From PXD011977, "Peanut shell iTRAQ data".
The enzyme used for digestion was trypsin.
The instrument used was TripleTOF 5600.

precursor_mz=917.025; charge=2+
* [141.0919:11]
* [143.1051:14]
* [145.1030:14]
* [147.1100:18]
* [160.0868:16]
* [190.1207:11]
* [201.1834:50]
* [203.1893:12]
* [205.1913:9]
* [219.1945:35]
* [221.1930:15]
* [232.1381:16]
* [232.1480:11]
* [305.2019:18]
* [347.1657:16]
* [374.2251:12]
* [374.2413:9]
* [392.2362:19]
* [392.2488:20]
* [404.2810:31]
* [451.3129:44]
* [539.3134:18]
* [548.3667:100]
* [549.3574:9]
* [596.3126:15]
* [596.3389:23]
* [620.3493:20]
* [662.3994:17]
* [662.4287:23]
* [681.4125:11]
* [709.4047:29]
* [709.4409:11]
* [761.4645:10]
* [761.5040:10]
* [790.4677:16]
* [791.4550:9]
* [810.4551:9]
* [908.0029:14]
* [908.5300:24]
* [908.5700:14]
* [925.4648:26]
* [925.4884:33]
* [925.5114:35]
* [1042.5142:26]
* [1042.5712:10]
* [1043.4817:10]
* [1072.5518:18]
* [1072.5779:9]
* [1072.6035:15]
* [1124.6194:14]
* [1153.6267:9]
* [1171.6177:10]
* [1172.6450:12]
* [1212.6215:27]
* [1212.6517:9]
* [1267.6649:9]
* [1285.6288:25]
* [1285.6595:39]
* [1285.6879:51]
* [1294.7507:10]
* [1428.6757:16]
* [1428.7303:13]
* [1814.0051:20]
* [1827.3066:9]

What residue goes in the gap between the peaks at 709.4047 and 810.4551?
The gap amounts to 101.0504; the matching residue is threonine (T) at residue mass 101.0477.

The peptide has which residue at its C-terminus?
Lysine, K.

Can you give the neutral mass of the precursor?
Using (m/z − 1.00728) × 2, the mass is 1832.035 Da.

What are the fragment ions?
- b1, 392.2488
- y1, 451.3129
- b2, 539.3134
- y2, 548.3667
- b3, 596.3389
- y3, 662.3994
- b4, 709.4047
- y4, 761.4645
- b5, 810.4551
- prec-H2O++, 908.0029
- y5, 908.5300
- b6, 925.4884
- b7, 1072.5518
- y7, 1124.6194
- b8-H2O, 1153.6267
- b8, 1171.6177
- b9-H2O, 1267.6649
- b9, 1285.6595
- y9, 1294.7507

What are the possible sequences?
[iTRAQ8plex]-SFGITDFVNPK[iTRAQ8plex] - near certain

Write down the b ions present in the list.
b1, b2, b3, b4, b5, b6, b7, b8 and b9.